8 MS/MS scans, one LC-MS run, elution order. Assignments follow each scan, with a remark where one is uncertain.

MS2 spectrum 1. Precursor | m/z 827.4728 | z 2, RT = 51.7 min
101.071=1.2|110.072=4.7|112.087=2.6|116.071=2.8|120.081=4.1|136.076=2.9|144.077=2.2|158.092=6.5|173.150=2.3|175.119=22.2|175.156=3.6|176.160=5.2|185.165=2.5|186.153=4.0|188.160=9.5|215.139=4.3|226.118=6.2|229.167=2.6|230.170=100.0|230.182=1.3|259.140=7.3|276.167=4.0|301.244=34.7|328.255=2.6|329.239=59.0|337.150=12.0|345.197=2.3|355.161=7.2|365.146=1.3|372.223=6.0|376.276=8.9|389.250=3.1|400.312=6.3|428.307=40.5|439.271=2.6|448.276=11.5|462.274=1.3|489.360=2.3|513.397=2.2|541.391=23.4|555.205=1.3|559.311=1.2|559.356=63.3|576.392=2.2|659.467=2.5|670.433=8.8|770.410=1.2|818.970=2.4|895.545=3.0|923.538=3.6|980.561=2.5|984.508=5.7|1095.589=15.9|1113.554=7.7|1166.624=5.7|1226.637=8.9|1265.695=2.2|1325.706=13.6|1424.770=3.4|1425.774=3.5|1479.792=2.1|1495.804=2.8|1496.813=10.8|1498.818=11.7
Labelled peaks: y1+ +R at 175.12 | y2+ +T at 276.17 | y3+ +L at 389.25 | y5+ +AV at 559.36 | y10+ at 984.51 | y11+ +E at 1113.55 | y12+ +I at 1226.64 | y13+ +V at 1325.71 | b1+ +(+229.16)-V at 329.24 | b2+ +V at 428.31 | b3+ +I at 541.39 | b4+ +E at 670.43 | b7+ +D(-18.01)GV at 923.54 | b8+ +G at 980.56 | b9+ +D at 1095.59 | b10+ +A at 1166.62 | b11+ +V at 1265.70 | y1-NH3+ at 158.09 | y2-NH3+ at 259.14 | y3-NH3+ at 372.22 | a1+ at 301.24 | a2+ at 400.31 | a3+ at 513.40 | a7+ at 895.55 | internal LT at 215.14 | R-NH3 immonium at 112.09 | intact tag at 230.17
Leading candidate: (+229.16)-VVIED(-18.01)GVGDAVLTR
Estimated probability: 85%
Alternative assignments: n/a
Monoisotopic mass: 1652.9300 Da
Mass error: +0.6 ppm

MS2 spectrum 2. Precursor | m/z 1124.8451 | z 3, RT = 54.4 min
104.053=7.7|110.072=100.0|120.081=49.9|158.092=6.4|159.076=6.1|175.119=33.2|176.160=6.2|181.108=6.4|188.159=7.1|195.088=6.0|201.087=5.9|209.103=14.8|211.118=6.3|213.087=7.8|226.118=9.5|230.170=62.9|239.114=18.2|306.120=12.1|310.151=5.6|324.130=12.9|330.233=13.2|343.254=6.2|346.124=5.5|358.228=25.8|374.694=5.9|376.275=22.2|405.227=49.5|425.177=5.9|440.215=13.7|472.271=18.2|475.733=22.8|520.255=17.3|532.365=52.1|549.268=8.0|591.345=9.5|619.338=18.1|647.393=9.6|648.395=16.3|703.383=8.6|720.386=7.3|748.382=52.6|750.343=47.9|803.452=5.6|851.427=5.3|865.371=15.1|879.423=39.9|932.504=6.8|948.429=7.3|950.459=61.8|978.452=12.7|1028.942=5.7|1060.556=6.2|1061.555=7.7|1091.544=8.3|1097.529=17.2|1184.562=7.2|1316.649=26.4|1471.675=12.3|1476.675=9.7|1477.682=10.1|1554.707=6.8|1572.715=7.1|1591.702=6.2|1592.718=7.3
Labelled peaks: y1+ +R at 175.12 | y3+ +MV at 405.23 | y4+ +D at 520.26 | y6+ +TE at 750.34 | y7+ +D at 865.37 | y8+ +L at 978.45 | y9+ +L at 1091.54 | y11+ +PQ at 1316.65 | y12+ +C(+57.02) at 1476.68 | y13+ +D at 1591.70 | b1+ +(+229.16)-Q at 358.23 | b2+ +N at 472.27 | b3+ +F at 619.34 | b4+ +E at 748.38 | b5+ +M at 879.42 | b6+ +A at 950.46 | b7+ +F at 1097.53 | b8+ +S at 1184.56 | b11+ +SAE at 1471.68 | b12+ +T at 1572.72 | b15++ +HAD at 948.43 | y1-NH3+ at 158.09 | b12-H2O+ at 1554.71 | a1+ at 330.23 | a3+ at 591.35 | a4+ at 720.39 | a5+ at 851.43 | internal SA at 159.08 | internal HA-CO at 181.11 | internal AE at 201.09 | internal HA at 209.10 | internal TH-CO at 211.12 | internal PQ at 226.12 | internal TH at 239.11 | internal THA at 310.15 | internal HAD at 324.13 | internal DTE at 346.12 | internal THAD at 425.18 | M immonium at 104.05 | H immonium at 110.07 | F immonium at 120.08 | intact tag at 230.17 | y12+ isotope at 1477.68 | y13+ isotope at 1592.72
Leading candidate: (+229.16)-QNFEMAFSSAETHADC(+57.02)PQLLDTEDMVR at M+1
Estimated probability: 99%
Alternative assignments: n/a
Monoisotopic mass: 3370.5107 Da

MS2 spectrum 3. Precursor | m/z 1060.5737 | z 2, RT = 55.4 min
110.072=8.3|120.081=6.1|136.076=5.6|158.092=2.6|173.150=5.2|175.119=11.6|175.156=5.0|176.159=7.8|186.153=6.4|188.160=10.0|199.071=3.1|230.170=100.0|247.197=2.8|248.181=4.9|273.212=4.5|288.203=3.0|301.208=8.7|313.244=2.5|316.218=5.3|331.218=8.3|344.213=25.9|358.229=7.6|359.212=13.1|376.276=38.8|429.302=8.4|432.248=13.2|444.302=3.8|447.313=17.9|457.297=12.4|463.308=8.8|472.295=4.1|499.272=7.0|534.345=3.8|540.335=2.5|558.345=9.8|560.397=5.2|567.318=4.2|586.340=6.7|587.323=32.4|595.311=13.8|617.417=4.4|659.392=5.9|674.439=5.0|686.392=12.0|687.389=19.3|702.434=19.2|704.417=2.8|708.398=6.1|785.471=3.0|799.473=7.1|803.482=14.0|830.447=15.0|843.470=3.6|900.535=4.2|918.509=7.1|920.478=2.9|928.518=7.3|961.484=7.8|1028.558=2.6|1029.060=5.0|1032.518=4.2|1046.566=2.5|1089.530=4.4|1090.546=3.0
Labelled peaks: y1+ +K(+229.16) at 376.28 | y2+ +A at 447.31 | y3+ +I at 560.40 | y4+ +N at 674.44 | y5+ +E at 803.48 | y6+ +D at 918.51 | b1+ +(+229.16)-N at 344.21 | b2+ +L at 457.30 | b3+ +T at 558.35 | b4+ +E at 687.39 | b5+ +E(+14.02) at 830.45 | b6+ +M at 961.48 | b7+ +A at 1032.52 | y5-H2O+ at 785.47 | b3-H2O+ at 540.34 | a1+ at 316.22 | a2+ at 429.30 | a4+ at 659.39 | intact tag at 230.17
Leading candidate: (+229.16)-NLTEE(+14.02)MAGLDENIAK(+229.16)
Estimated probability: 90%
Alternative assignments: n/a
Monoisotopic mass: 2119.1237 Da
Mass error: +4.3 ppm

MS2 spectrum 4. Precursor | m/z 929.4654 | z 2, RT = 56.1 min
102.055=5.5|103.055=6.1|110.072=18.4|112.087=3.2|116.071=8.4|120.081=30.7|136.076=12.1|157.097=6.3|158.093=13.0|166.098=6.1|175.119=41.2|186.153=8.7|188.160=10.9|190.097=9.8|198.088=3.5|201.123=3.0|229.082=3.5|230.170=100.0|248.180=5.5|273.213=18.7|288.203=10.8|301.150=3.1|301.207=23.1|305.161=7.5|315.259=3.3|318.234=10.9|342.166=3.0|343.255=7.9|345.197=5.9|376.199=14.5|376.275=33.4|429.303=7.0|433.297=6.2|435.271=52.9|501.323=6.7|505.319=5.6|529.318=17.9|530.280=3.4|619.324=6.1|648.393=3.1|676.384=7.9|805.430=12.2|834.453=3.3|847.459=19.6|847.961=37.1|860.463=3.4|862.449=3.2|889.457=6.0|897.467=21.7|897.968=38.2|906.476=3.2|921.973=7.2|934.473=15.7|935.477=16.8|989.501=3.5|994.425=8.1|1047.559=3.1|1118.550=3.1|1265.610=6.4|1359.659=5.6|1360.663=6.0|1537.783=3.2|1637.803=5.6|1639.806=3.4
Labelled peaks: y1+ +R at 175.12 | y3+ +LF at 435.27 | b1+ +(+229.16)-A at 301.21 | b2+ +K(+100.02) at 529.32 | b3+ +F at 676.38 | b4+ +E at 805.43 | b5+ +E at 934.47 | b6+ +L at 1047.56 | y1-NH3+ at 158.09 | y2-NH3+ at 305.16 | y7-CH4SO+ at 860.46 | y8-CH4SO+ at 989.50 | y9-CH4SO+ at 1118.55 | y10-CH4SO+ at 1265.61 | b9-CH4SO+ at 1359.66 | a1+ at 273.21 | a2+ at 501.32 | a3+ at 648.39 | a5+ at 906.48 | prec-CH4SO++ at 897.47 | E immonium at 102.06 | R-NH3 immonium at 112.09 | F immonium at 120.08 | intact tag at 230.17 | prec-CH4SO++ isotope at 897.97 | b5+ isotope at 935.48 | b9-CH4SO+ isotope at 1360.66
Leading candidate: (+229.16)-AK(+100.02)FEELNM(+15.99)DLFR
Estimated probability: 90%
Alternative assignments: n/a
Monoisotopic mass: 1856.9181 Da
Mass error: -1.0 ppm

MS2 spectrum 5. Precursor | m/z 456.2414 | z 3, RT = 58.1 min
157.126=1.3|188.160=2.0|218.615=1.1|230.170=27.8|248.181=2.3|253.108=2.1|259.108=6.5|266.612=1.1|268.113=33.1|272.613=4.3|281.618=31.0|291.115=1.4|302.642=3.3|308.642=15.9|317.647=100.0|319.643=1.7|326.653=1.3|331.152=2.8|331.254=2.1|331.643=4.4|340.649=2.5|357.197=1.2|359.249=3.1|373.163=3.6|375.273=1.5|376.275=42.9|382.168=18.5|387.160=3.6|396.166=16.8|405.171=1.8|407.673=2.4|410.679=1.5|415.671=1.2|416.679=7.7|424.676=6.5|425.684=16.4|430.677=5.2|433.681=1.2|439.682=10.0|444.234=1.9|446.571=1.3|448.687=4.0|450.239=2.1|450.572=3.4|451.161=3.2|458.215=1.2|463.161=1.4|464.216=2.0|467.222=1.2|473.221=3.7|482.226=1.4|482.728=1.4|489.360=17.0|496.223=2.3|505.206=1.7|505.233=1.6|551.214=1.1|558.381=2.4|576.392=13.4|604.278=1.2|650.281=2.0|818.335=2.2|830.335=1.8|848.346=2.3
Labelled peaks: y1+ +K(+229.16) at 376.28 | y2+ +L at 489.36 | y3+ +S at 576.39 | y1-NH3+ at 359.25 | y3-H2O+ at 558.38 | prec-H2O+++ at 450.24 | prec-NH3+++ at 450.57 | intact tag at 230.17
Leading candidate: (+229.16)-CCPEESLK(+229.16)
Estimated probability: 60%
Alternative assignments: n/a

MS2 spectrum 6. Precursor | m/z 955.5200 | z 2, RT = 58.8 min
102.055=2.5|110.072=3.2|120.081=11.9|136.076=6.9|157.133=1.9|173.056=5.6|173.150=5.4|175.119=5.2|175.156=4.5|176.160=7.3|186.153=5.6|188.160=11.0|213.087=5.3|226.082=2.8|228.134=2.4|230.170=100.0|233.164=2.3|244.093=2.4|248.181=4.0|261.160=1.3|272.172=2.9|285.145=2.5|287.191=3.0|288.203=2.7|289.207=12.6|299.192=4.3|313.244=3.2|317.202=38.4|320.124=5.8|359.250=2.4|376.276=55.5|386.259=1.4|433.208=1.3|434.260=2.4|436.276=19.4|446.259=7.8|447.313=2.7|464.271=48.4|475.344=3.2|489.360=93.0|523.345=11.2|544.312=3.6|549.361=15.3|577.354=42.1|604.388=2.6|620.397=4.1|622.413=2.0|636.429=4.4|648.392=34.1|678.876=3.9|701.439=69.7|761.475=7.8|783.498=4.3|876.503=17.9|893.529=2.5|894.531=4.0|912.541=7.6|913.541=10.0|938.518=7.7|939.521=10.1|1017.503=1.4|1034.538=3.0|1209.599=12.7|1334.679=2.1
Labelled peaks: y1+ +K(+229.16) at 376.28 | y2+ +L at 489.36 | y3+ +D at 604.39 | y4+ +P at 701.44 | y6+ +W(+31.99)D at 1034.54 | b1+ +(+229.16)-S at 317.20 | b2+ +F at 464.27 | b3+ +L at 577.35 | b4+ +A at 648.39 | b5+ +L at 761.48 | b6+ +D at 876.50 | b8+ +W(+31.99)D at 1209.60 | y1-NH3+ at 359.25 | y6-NH3+ at 1017.50 | b2-H2O+ at 446.26 | a1+ at 289.21 | a2+ at 436.28 | a3+ at 549.36 | a4+ at 620.40 | internal DP at 213.09 | internal FL-CO at 233.16 | internal FL at 261.16 | F immonium at 120.08 | intact tag at 230.17
Leading candidate: (+229.16)-SFLALDW(+31.99)DPDLK(+229.16)
Estimated probability: 90%
Alternative assignments: n/a
Monoisotopic mass: 1909.0239 Da
Mass error: +0.8 ppm

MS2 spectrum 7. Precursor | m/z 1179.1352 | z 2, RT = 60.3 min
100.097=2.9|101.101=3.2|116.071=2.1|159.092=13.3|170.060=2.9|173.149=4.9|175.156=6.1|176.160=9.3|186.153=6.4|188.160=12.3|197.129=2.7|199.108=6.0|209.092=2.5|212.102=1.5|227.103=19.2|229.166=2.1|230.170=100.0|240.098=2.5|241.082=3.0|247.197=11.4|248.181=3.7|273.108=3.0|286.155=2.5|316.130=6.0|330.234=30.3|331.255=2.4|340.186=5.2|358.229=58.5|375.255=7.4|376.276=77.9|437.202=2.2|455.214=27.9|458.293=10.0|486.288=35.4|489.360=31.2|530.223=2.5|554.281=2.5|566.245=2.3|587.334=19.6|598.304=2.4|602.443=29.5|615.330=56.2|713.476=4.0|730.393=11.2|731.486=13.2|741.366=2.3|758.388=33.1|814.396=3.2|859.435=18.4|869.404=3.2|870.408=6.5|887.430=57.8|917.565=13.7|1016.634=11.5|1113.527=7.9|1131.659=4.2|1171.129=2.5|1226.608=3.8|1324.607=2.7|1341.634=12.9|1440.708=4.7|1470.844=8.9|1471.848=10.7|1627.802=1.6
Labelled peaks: y1+ +K(+229.16) at 376.28 | y2+ +L at 489.36 | y3+ +L at 602.44 | y4+ +E at 731.49 | y5+ +W at 917.57 | y6+ +V at 1016.63 | y7+ +D at 1131.66 | y10+ +PEI at 1470.84 | b1+ +(+229.16)-Q at 358.23 | b2+ +Q at 486.29 | b3+ +E at 615.33 | b4+ +E(+14.02) at 758.39 | b5+ +E at 887.43 | b7+ +PE at 1113.53 | b8+ +I at 1226.61 | b9+ +D at 1341.63 | b10+ +V at 1440.71 | y4-H2O+ at 713.48 | b3-NH3+ at 598.30 | b4-NH3+ at 741.37 | b5-NH3+ at 870.41 | b9-NH3+ at 1324.61 | a1+ at 330.23 | a2+ at 458.29 | a3+ at 587.33 | a4+ at 730.39 | a5+ at 859.44 | internal EP-CO at 199.11 | internal EP-H2O at 209.09 | internal EP at 227.10 | internal EE(+14.02) at 273.11 | internal VW at 286.16 | internal WE at 316.13 | internal PEI at 340.19 | internal PEID at 455.21 | internal DVWE at 530.22 | internal PEIDV at 554.28 | W immonium at 159.09 | intact tag at 230.17 | y10+ isotope at 1471.85
Leading candidate: (+229.16)-QQEE(+14.02)EPEIDVWELLK(+229.16)
Estimated probability: 90%
Alternative assignments: n/a
Monoisotopic mass: 2356.2568 Da
Mass error: -0.4 ppm

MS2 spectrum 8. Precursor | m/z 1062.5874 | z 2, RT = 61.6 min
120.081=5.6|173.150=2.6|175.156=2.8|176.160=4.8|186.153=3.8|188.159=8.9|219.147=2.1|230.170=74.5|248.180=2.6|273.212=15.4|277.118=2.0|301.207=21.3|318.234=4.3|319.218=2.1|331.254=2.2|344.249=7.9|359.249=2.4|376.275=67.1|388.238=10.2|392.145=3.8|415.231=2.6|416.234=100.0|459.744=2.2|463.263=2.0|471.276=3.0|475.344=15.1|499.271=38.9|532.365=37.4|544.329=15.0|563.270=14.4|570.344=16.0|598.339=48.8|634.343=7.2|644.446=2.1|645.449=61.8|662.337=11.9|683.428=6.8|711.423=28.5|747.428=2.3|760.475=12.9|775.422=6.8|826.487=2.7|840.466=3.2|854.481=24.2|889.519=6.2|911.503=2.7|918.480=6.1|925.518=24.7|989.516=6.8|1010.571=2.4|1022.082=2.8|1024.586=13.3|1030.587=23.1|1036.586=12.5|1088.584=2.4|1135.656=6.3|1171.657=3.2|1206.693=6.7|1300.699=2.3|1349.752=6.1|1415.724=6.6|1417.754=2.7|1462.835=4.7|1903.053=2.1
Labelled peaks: y1+ +K(+229.16) at 376.28 | y2+ +V at 475.34 | y3+ +G at 532.37 | y4+ +L at 645.45 | y5+ +D at 760.48 | y6+ +E at 889.52 | y7+ +F at 1036.59 | y8+ +V at 1135.66 | y9+ +A at 1206.69 | y10+ +E(+14.02) at 1349.75 | y11+ +I at 1462.84 | b1+ +(+229.16)-A at 301.21 | b2+ +D at 416.23 | b3+ +M(+15.99) at 563.27 | b4+ +V at 662.34 | b5+ +I at 775.42 | b6+ +E(+14.02) at 918.48 | b7+ +A at 989.52 | b8+ +V at 1088.58 | y1-NH3+ at 359.25 | b3-CH4SO+ at 499.27 | b4-CH4SO+ at 598.34 | b5-CH4SO+ at 711.42 | b6-CH4SO+ at 854.48 | b7-CH4SO+ at 925.52 | b8-CH4SO+ at 1024.59 | b9-CH4SO+ at 1171.66 | b10-CH4SO+ at 1300.70 | b11-CH4SO+ at 1415.72 | a1+ at 273.21 | a2+ at 388.24 | a4+ at 634.34 | a5+ at 747.43 | prec-CH4SO++ at 1030.59 | internal FE at 277.12 | internal FED at 392.15 | F immonium at 120.08 | intact tag at 230.17
Leading candidate: (+229.16)-ADM(+15.99)VIE(+14.02)AVFEDLGVK(+229.16)
Estimated probability: 90%
Alternative assignments: n/a
Monoisotopic mass: 2123.1590 Da
Mass error: +0.6 ppm

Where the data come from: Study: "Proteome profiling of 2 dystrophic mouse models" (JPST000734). Species: Mus musculus. Sample details: strain: C57BL/6 background; material: tibialis anterior muscle; health: mixed: healthy and Duchenne muscular dystrophy models; time: 16 weeks of age; multiplexed genotypes: wild type, mdx, mdx52 (3 mice each); fraction: IEF fraction 16. Digestion of the proteins employed trypsin. Mass spectrometer Q Exactive, fragmentation HCD.